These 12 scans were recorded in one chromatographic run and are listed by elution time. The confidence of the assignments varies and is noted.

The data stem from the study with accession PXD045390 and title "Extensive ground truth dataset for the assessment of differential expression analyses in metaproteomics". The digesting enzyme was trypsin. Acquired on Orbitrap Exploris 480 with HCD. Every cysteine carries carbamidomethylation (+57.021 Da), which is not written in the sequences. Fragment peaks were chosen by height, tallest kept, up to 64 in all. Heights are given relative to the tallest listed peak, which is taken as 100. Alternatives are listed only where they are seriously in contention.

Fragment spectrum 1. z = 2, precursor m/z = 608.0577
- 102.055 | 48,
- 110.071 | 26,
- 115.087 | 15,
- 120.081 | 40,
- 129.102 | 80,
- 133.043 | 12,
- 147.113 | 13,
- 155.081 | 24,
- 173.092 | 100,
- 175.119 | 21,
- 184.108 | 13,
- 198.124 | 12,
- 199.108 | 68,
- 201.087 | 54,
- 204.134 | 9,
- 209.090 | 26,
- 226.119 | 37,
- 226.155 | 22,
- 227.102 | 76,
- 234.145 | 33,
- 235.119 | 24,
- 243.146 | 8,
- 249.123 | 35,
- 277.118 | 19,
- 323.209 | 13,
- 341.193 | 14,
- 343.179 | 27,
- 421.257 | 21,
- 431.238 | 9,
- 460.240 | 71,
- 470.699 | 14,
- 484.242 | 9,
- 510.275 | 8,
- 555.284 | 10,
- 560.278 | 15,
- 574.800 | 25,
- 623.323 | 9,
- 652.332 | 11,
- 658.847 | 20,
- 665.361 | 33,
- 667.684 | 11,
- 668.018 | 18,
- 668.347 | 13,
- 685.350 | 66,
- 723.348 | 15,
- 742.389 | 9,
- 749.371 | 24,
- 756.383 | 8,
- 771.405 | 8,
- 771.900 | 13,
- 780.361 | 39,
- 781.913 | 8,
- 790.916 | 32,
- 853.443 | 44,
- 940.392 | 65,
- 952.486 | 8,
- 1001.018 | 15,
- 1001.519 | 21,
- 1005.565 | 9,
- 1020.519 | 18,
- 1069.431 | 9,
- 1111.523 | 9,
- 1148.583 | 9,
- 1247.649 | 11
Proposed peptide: unidentified
Some peaks fit a peptide that may have been co-isolated: FECGYEQGAR (2+, m/z 608.76): y1 175.12, b2 277.12, y4 431.24, y5 560.28, y7 780.36, y8 940.39, y9 1069.43

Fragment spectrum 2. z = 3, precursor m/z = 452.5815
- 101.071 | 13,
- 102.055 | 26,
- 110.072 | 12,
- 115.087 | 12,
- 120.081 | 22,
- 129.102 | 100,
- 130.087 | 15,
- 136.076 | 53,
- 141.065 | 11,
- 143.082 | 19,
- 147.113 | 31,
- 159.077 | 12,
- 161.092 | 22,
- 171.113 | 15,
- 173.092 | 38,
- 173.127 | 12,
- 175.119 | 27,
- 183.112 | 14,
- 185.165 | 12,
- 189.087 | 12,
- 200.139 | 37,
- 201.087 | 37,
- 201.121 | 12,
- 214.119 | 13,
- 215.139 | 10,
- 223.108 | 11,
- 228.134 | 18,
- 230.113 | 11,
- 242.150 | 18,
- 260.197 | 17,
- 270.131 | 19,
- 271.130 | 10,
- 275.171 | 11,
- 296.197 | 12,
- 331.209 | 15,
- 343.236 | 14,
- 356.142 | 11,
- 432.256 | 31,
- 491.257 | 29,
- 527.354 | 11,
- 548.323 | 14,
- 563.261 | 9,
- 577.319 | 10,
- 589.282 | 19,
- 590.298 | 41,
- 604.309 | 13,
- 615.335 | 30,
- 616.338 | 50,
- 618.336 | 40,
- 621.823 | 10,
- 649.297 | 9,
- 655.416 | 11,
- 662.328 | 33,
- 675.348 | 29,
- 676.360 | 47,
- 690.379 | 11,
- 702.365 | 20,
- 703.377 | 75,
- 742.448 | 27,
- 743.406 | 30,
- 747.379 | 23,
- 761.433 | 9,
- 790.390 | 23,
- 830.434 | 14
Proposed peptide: LGAGNLSPVDREK
Estimated confidence: 0.90
Not ruled out: none
Intensity explained: 20%
Bonds covered: 7 of 12
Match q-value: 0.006
Residues whose order the peaks leave open: G4-L6, P8-D10, R11-E12
Labelled peaks:
- 101.071 | 13 <n/a>,
- 102.055 | 26 <imm. E>,
- 110.072 | 12 <n/a>,
- 115.087 | 12 <n/a>,
- 120.081 | 22 <n/a>,
- 129.102 | 100 <y1-18>,
- 130.087 | 15 <y1-17>,
- 136.076 | 53 <n/a>,
- 141.065 | 11 <n/a>,
- 143.082 | 19 <n/a>,
- 147.113 | 31 <y1>,
- 159.077 | 12 <n/a>,
- 161.092 | 22 <n/a>,
- 171.113 | 15 <b2>,
- 173.092 | 38 <n/a>,
- 173.127 | 12 <n/a>,
- 175.119 | 27 <n/a>,
- 183.112 | 14 <n/a>,
- 185.165 | 12 <n/a>,
- 189.087 | 12 <n/a>,
- 200.139 | 37 <n/a>,
- 201.087 | 37 <n/a>,
- 201.121 | 12 <n/a>,
- 214.119 | 13 <n/a>,
- 215.139 | 10 <n/a>,
- 223.108 | 11 <n/a>,
- 228.134 | 18 <n/a>,
- 230.113 | 11 <n/a>,
- 242.150 | 18 <b3>,
- 260.197 | 17 <n/a>,
- 270.131 | 19 <n/a>,
- 271.130 | 10 <n/a>,
- 275.171 | 11 <n/a>,
- 296.197 | 12 <n/a>,
- 331.209 | 15 <n/a>,
- 343.236 | 14 <n/a>,
- 356.142 | 11 <n/a>,
- 432.256 | 31 <y3>,
- 491.257 | 29 <n/a>,
- 527.354 | 11 <n/a>,
- 548.323 | 14 <n/a>,
- 563.261 | 9 <n/a>,
- 577.319 | 10 <n/a>,
- 589.282 | 19 <n/a>,
- 590.298 | 41 <n/a>,
- 604.309 | 13 <n/a>,
- 615.335 | 30 <n/a>,
- 616.338 | 50 <n/a>,
- 618.336 | 40 <n/a>,
- 621.823 | 10 <y12(2+)>,
- 649.297 | 9 <n/a>,
- 655.416 | 11 <n/a>,
- 662.328 | 33 <n/a>,
- 675.348 | 29 <n/a>,
- 676.360 | 47 <n/a>,
- 690.379 | 11 <n/a>,
- 702.365 | 20 <n/a>,
- 703.377 | 75 <n/a>,
- 742.448 | 27 <n/a>,
- 743.406 | 30 <y6>,
- 747.379 | 23 <n/a>,
- 761.433 | 9 <n/a>,
- 790.390 | 23 <n/a>,
- 830.434 | 14 <y7>

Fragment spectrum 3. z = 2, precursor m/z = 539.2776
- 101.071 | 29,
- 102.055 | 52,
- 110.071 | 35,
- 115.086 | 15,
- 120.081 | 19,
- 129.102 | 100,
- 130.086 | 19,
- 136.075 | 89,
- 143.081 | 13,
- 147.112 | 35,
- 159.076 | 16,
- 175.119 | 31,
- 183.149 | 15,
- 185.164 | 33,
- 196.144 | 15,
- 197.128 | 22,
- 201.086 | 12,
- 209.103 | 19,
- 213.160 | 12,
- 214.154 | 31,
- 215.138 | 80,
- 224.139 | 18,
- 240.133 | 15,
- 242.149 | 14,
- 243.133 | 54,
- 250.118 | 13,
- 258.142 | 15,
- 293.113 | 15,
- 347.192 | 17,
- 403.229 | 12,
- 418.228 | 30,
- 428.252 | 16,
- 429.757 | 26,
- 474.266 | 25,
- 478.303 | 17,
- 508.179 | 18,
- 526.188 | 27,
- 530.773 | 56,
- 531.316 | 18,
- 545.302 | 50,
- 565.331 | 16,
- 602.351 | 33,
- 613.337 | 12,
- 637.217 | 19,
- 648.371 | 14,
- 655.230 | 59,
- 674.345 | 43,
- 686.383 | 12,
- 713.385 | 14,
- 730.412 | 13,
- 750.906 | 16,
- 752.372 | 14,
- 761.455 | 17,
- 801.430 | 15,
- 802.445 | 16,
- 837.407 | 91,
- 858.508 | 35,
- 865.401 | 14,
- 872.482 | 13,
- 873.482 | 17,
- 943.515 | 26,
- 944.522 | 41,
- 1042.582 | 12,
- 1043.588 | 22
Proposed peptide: unassigned
Some peaks fit a peptide that may have been co-isolated: IEAEKVAAAQALAAEK (3+, m/z 538.30): y1 147.11, b2 243.13, y3 347.19, y4 418.23, y5 531.32, y6 602.35, y7 730.41, y9 872.48, y10 943.52

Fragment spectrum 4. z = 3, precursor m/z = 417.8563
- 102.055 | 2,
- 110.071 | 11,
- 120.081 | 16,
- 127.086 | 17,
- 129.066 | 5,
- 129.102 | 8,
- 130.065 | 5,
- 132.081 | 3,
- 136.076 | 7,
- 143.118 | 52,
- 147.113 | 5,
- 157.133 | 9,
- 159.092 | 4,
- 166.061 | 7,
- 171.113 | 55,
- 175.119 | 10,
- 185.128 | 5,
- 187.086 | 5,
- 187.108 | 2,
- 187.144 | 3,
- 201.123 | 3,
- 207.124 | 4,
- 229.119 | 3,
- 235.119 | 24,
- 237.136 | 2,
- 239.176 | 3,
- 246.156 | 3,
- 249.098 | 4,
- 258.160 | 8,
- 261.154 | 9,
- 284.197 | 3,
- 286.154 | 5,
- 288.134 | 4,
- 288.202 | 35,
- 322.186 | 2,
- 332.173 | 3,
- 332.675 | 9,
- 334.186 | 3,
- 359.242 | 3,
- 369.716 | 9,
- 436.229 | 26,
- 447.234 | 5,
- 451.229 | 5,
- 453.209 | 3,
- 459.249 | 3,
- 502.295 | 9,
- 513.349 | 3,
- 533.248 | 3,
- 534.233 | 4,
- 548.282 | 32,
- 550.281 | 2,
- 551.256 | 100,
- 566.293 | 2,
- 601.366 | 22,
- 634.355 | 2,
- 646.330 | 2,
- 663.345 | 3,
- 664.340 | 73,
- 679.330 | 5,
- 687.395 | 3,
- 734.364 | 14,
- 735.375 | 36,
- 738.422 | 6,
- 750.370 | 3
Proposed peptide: unknown

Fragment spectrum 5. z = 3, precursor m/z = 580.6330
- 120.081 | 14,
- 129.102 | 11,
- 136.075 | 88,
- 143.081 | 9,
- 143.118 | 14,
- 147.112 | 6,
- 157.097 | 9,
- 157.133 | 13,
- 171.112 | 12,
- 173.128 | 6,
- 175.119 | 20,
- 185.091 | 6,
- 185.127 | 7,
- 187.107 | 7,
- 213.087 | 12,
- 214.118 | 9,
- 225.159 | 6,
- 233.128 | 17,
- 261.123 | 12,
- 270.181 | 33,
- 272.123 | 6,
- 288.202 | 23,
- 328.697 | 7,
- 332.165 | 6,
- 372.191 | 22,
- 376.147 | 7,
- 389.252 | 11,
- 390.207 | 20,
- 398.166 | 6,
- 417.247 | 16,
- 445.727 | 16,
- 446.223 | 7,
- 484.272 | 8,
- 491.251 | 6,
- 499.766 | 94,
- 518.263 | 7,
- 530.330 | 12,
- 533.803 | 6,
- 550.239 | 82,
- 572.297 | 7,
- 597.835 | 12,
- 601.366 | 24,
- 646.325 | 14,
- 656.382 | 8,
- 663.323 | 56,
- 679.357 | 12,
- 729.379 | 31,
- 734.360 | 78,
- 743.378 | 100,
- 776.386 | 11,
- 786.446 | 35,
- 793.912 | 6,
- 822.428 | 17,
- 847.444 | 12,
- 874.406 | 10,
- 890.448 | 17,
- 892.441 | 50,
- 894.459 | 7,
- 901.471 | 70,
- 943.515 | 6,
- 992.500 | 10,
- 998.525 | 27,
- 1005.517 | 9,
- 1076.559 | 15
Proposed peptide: no confident match
Some peaks fit a peptide that may have been co-isolated: VTDKGVEYLAICSQR (3+, m/z 580.29): y1 175.12, y3 390.21, y4 550.24, y5 663.32, b7 729.38, y6 734.36, y7 847.44, b8 892.44, b10 1076.56

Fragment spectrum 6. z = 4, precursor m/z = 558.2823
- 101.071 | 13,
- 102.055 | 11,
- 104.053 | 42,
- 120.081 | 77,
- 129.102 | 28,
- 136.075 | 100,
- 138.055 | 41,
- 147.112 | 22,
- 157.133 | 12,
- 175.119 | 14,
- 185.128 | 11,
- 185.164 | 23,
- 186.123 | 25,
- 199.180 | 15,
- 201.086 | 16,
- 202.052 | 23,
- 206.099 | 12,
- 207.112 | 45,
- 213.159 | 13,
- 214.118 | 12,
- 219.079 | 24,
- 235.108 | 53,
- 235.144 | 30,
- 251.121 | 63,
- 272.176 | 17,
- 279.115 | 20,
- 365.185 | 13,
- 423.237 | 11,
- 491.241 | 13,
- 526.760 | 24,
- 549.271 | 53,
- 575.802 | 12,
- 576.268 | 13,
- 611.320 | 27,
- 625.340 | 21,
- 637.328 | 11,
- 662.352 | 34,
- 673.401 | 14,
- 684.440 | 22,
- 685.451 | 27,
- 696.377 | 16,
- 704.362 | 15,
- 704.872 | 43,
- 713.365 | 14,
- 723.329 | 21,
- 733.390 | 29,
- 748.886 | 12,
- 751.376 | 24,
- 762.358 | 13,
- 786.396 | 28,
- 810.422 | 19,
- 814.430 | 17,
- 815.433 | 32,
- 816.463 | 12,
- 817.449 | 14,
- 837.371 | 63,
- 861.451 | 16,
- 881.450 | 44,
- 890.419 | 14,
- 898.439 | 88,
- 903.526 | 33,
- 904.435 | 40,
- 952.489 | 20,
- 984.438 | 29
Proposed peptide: RPAAEKPESQGAFGAALAEAMK
Estimated confidence: 0.60
Not ruled out: none
Labelled peaks:
- 101.071 | 13 <imm. Q>,
- 102.055 | 11 <imm. E>,
- 104.053 | 42 <imm. M>,
- 120.081 | 77 <imm. F>,
- 129.102 | 28 <y1-18>,
- 136.075 | 100 <n/a>,
- 138.055 | 41 <n/a>,
- 147.112 | 22 <y1>,
- 157.133 | 12 <n/a>,
- 175.119 | 14 <n/a>,
- 185.128 | 11 <n/a>,
- 185.164 | 23 <n/a>,
- 186.123 | 25 <n/a>,
- 199.180 | 15 <n/a>,
- 201.086 | 16 <n/a>,
- 202.052 | 23 <n/a>,
- 206.099 | 12 <n/a>,
- 207.112 | 45 <n/a>,
- 213.159 | 13 <n/a>,
- 214.118 | 12 <n/a>,
- 219.079 | 24 <n/a>,
- 235.108 | 53 <n/a>,
- 235.144 | 30 <n/a>,
- 251.121 | 63 <n/a>,
- 272.176 | 17 <n/a>,
- 279.115 | 20 <n/a>,
- 365.185 | 13 <n/a>,
- 423.237 | 11 <n/a>,
- 491.241 | 13 <n/a>,
- 526.760 | 24 <n/a>,
- 549.271 | 53 <y5>,
- 575.802 | 12 <n/a>,
- 576.268 | 13 <n/a>,
- 611.320 | 27 <n/a>,
- 625.340 | 21 <n/a>,
- 637.328 | 11 <n/a>,
- 662.352 | 34 <y6>,
- 673.401 | 14 <n/a>,
- 684.440 | 22 <n/a>,
- 685.451 | 27 <n/a>,
- 696.377 | 16 <n/a>,
- 704.362 | 15 <n/a>,
- 704.872 | 43 <n/a>,
- 713.365 | 14 <n/a>,
- 723.329 | 21 <n/a>,
- 733.390 | 29 <y7>,
- 748.886 | 12 <n/a>,
- 751.376 | 24 <n/a>,
- 762.358 | 13 <n/a>,
- 786.396 | 28 <n/a>,
- 810.422 | 19 <n/a>,
- 814.430 | 17 <n/a>,
- 815.433 | 32 <n/a>,
- 816.463 | 12 <n/a>,
- 817.449 | 14 <n/a>,
- 837.371 | 63 <n/a>,
- 861.451 | 16 <y9>,
- 881.450 | 44 <n/a>,
- 890.419 | 14 <n/a>,
- 898.439 | 88 <n/a>,
- 903.526 | 33 <n/a>,
- 904.435 | 40 <n/a>,
- 952.489 | 20 <n/a>,
- 984.438 | 29 <n/a>
Another precursor seems to contribute: YAANAFLAM[+15.9949]K (2+, m/z 558.28): b2 235.11, y3 365.19, y5 625.34, y6 696.38, b7 751.38, y7 810.42, y8 881.45, y9 952.49

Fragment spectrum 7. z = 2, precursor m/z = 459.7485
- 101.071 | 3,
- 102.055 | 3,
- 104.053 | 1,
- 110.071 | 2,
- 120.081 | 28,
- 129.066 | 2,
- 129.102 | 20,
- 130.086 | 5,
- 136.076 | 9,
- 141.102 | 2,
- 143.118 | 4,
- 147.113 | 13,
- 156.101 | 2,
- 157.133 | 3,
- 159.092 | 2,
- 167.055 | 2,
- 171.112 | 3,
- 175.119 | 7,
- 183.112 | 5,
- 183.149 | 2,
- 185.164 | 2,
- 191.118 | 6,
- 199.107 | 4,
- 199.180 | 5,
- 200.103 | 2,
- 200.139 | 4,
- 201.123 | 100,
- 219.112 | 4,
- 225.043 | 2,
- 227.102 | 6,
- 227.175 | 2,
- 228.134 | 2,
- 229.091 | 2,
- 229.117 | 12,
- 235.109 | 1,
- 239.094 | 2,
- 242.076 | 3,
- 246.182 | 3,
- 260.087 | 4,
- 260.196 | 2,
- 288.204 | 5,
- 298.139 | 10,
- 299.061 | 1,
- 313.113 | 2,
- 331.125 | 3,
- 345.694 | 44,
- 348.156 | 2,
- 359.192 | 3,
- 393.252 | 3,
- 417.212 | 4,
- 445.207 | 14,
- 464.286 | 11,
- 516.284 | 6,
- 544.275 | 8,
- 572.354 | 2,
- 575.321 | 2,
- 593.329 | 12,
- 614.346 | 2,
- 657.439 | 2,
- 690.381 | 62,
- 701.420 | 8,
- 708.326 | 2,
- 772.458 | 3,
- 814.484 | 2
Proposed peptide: DLPEAFVK
Estimated confidence: 0.95
Not ruled out: none
Intensity explained: 75%
Bonds covered: 6 of 7
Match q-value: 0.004
Residues whose order the peaks leave open: D1-L2
Labelled peaks:
- 101.071 | 3 <n/a>,
- 102.055 | 3 <imm. E>,
- 104.053 | 1 <n/a>,
- 110.071 | 2 <n/a>,
- 120.081 | 28 <imm. F>,
- 129.066 | 2 <n/a>,
- 129.102 | 20 <y1-18>,
- 130.086 | 5 <y1-17>,
- 136.076 | 9 <n/a>,
- 141.102 | 2 <n/a>,
- 143.118 | 4 <n/a>,
- 147.113 | 13 <y1>,
- 156.101 | 2 <n/a>,
- 157.133 | 3 <n/a>,
- 159.092 | 2 <n/a>,
- 167.055 | 2 <n/a>,
- 171.112 | 3 <n/a>,
- 175.119 | 7 <n/a>,
- 183.112 | 5 <n/a>,
- 183.149 | 2 <n/a>,
- 185.164 | 2 <n/a>,
- 191.118 | 6 <int AF-28>,
- 199.107 | 4 <int PE-28>,
- 199.180 | 5 <n/a>,
- 200.103 | 2 <n/a>,
- 200.139 | 4 <n/a>,
- 201.123 | 100 <a2>,
- 219.112 | 4 <int AF>,
- 225.043 | 2 <n/a>,
- 227.102 | 6 <int PE>,
- 227.175 | 2 <n/a>,
- 228.134 | 2 <n/a>,
- 229.091 | 2 <n/a>,
- 229.117 | 12 <b2>,
- 235.109 | 1 <n/a>,
- 239.094 | 2 <n/a>,
- 242.076 | 3 <n/a>,
- 246.182 | 3 <y2>,
- 260.087 | 4 <n/a>,
- 260.196 | 2 <n/a>,
- 288.204 | 5 <n/a>,
- 298.139 | 10 <int PEA>,
- 299.061 | 1 <n/a>,
- 313.113 | 2 <n/a>,
- 331.125 | 3 <n/a>,
- 345.694 | 44 <y6(2+)>,
- 348.156 | 2 <int EAF>,
- 359.192 | 3 <n/a>,
- 393.252 | 3 <y3>,
- 417.212 | 4 <n/a>,
- 445.207 | 14 <int PEAF>,
- 464.286 | 11 <y4>,
- 516.284 | 6 <n/a>,
- 544.275 | 8 <int PEAFV>,
- 572.354 | 2 <n/a>,
- 575.321 | 2 <y5-18>,
- 593.329 | 12 <y5>,
- 614.346 | 2 <n/a>,
- 657.439 | 2 <n/a>,
- 690.381 | 62 <y6>,
- 701.420 | 8 <n/a>,
- 708.326 | 2 <n/a>,
- 772.458 | 3 <n/a>,
- 814.484 | 2 <n/a>

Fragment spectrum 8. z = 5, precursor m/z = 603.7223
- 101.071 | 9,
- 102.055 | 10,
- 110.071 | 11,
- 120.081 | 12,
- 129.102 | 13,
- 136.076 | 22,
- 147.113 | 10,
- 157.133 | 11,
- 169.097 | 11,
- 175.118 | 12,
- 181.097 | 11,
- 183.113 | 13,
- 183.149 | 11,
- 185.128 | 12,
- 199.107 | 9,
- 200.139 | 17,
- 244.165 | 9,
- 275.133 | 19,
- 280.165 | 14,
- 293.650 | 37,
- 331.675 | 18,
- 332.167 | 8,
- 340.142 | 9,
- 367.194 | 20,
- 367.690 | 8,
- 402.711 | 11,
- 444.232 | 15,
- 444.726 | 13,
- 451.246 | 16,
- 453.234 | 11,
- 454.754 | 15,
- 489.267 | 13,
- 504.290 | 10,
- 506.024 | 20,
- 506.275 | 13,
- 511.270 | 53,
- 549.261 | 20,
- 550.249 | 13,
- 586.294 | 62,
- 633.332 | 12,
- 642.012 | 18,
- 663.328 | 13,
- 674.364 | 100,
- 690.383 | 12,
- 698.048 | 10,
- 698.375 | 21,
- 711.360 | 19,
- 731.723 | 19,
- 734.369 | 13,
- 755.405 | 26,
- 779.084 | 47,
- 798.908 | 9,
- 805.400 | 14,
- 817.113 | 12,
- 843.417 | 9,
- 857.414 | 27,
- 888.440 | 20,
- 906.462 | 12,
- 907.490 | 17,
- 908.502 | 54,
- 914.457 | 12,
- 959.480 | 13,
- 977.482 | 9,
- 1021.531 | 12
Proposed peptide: no reliable match

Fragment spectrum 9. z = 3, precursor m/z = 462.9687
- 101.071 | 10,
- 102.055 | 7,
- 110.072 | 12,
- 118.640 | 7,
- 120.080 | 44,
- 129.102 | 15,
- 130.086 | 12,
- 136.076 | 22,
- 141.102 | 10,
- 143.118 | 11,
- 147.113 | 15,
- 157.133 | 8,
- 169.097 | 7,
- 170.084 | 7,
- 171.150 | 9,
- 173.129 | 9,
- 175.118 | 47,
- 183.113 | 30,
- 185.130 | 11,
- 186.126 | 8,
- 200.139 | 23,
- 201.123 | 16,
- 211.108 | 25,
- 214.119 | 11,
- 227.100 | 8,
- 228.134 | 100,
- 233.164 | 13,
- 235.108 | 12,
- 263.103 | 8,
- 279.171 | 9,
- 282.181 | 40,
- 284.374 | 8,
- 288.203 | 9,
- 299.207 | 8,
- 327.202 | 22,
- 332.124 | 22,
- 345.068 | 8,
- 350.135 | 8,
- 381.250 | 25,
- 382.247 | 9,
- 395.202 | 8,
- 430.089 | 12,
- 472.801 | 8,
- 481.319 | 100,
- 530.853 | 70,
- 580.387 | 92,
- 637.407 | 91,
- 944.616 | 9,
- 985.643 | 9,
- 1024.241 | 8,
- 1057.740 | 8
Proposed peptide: LNVVPLRLPPLR
Estimated confidence: 0.95
Not ruled out: none
Intensity explained: 56%
Bonds covered: 6 of 11
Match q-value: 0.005
Residues whose order the peaks leave open: P5-P10
Labelled peaks:
- 101.071 | 10 <n/a>,
- 102.055 | 7 <n/a>,
- 110.072 | 12 <n/a>,
- 118.640 | 7 <n/a>,
- 120.080 | 44 <n/a>,
- 129.102 | 15 <n/a>,
- 130.086 | 12 <n/a>,
- 136.076 | 22 <n/a>,
- 141.102 | 10 <n/a>,
- 143.118 | 11 <n/a>,
- 147.113 | 15 <n/a>,
- 157.133 | 8 <n/a>,
- 169.097 | 7 <n/a>,
- 170.084 | 7 <n/a>,
- 171.150 | 9 <n/a>,
- 173.129 | 9 <n/a>,
- 175.118 | 47 <y1>,
- 183.113 | 30 <n/a>,
- 185.130 | 11 <n/a>,
- 186.126 | 8 <int NV-28>,
- 200.139 | 23 <a2>,
- 201.123 | 16 <n/a>,
- 211.108 | 25 <b2-17>,
- 214.119 | 11 <int NV>,
- 227.100 | 8 <n/a>,
- 228.134 | 100 <b2>,
- 233.164 | 13 <n/a>,
- 235.108 | 12 <n/a>,
- 263.103 | 8 <n/a>,
- 279.171 | 9 <n/a>,
- 282.181 | 40 <n/a>,
- 284.374 | 8 <n/a>,
- 288.203 | 9 <y2>,
- 299.207 | 8 <a3>,
- 327.202 | 22 <b3>,
- 332.124 | 22 <n/a>,
- 345.068 | 8 <n/a>,
- 350.135 | 8 <n/a>,
- 381.250 | 25 <n/a>,
- 382.247 | 9 <n/a>,
- 395.202 | 8 <n/a>,
- 430.089 | 12 <n/a>,
- 472.801 | 8 <y8-17(2+)>,
- 481.319 | 100 <y8(2+)>,
- 530.853 | 70 <y9(2+)>,
- 580.387 | 92 <y10(2+)>,
- 637.407 | 91 <y11(2+)>,
- 944.616 | 9 <n/a>,
- 985.643 | 9 <n/a>,
- 1024.241 | 8 <n/a>,
- 1057.740 | 8 <n/a>

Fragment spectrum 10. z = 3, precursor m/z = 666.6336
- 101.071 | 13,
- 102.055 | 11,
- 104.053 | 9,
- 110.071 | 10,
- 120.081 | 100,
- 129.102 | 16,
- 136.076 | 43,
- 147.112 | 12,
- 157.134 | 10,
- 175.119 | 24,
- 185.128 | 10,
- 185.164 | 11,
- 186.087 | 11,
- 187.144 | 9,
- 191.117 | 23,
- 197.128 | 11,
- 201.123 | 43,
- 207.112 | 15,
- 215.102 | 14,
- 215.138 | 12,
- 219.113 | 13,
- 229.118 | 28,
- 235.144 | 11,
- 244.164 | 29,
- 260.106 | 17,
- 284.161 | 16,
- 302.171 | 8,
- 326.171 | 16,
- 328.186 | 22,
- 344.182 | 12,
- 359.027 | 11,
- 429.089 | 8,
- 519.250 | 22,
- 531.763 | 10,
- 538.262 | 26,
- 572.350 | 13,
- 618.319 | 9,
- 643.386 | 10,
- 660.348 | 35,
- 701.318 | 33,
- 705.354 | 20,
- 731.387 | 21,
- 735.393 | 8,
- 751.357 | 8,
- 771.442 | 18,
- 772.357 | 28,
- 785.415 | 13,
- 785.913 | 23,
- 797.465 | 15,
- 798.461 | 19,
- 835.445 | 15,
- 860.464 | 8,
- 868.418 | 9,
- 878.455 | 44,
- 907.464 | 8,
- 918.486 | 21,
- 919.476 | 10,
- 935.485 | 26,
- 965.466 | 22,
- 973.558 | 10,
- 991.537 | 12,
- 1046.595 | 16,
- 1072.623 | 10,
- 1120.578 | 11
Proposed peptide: unassigned

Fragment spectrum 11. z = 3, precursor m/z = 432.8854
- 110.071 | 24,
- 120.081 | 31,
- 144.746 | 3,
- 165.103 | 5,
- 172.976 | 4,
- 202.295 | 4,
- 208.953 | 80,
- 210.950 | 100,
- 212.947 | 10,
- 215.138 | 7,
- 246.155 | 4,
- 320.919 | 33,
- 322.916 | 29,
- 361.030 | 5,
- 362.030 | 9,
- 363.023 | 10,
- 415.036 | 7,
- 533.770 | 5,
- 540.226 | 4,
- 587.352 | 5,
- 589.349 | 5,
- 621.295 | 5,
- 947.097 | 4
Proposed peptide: no peptide assigned

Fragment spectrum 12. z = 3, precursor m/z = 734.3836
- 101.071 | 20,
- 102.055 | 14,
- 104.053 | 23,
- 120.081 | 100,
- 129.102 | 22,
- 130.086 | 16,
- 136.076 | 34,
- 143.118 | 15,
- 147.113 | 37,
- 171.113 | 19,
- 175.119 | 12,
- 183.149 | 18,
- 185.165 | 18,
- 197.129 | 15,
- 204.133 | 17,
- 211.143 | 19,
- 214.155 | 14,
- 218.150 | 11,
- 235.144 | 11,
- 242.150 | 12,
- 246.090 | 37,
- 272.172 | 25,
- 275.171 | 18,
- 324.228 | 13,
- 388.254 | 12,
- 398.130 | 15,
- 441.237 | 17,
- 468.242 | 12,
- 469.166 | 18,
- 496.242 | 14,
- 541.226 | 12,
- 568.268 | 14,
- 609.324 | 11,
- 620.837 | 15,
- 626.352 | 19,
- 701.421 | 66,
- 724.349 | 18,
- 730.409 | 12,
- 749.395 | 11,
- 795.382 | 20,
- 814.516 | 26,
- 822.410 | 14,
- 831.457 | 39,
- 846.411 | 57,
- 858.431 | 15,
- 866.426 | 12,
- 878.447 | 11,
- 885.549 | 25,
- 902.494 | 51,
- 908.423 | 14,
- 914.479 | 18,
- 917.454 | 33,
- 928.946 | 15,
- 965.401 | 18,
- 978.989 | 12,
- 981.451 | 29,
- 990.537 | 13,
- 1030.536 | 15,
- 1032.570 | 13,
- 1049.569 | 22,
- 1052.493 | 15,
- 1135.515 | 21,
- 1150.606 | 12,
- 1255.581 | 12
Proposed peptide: unidentified